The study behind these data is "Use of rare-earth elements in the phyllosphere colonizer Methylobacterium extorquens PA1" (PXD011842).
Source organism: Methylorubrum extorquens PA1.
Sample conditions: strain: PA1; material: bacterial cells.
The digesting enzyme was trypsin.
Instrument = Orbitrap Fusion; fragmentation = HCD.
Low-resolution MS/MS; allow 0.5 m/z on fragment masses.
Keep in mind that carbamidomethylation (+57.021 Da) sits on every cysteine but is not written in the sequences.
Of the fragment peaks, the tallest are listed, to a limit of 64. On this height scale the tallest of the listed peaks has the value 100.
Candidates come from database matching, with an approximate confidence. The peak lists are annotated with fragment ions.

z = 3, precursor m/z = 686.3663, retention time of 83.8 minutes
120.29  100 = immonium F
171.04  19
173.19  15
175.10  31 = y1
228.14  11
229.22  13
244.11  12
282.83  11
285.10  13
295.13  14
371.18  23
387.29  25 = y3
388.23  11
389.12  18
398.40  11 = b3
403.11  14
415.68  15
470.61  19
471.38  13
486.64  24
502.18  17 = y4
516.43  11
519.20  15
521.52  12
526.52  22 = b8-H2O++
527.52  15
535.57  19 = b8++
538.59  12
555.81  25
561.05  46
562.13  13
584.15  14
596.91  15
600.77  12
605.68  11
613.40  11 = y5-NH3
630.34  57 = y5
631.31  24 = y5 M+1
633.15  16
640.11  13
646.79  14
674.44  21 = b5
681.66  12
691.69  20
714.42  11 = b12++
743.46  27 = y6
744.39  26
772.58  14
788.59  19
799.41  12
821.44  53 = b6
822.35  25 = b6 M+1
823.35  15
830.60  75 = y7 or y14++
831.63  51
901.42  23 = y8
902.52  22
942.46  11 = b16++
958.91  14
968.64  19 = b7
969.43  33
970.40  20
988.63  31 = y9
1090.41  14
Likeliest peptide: LRQEFFFTSASLQDLVR (confidence 99%)
Calculated mass: 2056.0742 Da
Intensity explained: 45%
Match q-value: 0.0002
Neutral mass: 2056.077 Da
Order not fixed by the main ion series: L1-Q3, E4-F5, A10-S11, L15-V16